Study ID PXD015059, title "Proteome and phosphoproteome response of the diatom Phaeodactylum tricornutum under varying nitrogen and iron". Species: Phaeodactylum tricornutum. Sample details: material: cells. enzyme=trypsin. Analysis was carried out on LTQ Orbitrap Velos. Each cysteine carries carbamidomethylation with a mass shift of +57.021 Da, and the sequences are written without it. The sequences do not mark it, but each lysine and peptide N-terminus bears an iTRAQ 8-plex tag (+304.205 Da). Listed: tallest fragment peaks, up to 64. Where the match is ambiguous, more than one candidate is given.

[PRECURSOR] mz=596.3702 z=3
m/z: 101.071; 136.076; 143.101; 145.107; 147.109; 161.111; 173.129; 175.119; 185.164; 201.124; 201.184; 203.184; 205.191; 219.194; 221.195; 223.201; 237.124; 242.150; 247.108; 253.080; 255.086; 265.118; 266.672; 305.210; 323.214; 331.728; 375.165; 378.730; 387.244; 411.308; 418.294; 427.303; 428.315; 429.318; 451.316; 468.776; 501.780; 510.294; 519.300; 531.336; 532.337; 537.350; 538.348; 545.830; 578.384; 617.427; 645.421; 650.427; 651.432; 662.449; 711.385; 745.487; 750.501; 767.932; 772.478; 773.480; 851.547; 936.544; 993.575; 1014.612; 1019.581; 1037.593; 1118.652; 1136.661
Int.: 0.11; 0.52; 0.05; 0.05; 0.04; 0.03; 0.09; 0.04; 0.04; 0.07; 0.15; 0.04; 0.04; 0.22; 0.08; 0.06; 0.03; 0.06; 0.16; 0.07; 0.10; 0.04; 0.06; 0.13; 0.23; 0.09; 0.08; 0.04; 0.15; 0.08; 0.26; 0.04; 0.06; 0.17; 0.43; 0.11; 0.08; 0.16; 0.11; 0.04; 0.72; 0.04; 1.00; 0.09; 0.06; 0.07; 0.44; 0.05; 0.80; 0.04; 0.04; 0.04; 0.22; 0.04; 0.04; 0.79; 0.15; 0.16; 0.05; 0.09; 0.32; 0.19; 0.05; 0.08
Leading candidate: LNLQYTVLSK (very strong, 99%)
Modified residues: only the fixed ones | Theoretical neutral mass: 1786.0814 Da | Precursor error: +4.1 ppm | Intensity explained: 70% | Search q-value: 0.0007 | Stretches of unproven order: none
Fragment annotation: 101.07 -> Imm-Q, 136.08 -> Imm-Y, 173.13 -> TV-CO internal, 201.12 -> TV internal, 237.12 -> YT-CO internal, 242.15 -> LQ internal, 247.11 -> YT-H2O internal, 265.12 -> YT internal, 305.21 -> intact tag, 418.29 -> b1, 451.32 -> y1, 532.34 -> b2, 538.35 -> y2, 617.43 -> a3, 645.42 -> b3, 651.43 -> y3, 745.49 -> a4, 750.50 -> y4, 773.48 -> b4, 851.55 -> y5, 936.54 -> b5, 1014.61 -> y6, 1019.58 -> b6-H2O, 1037.59 -> b6, 1118.65 -> b7-H2O, 1136.66 -> b7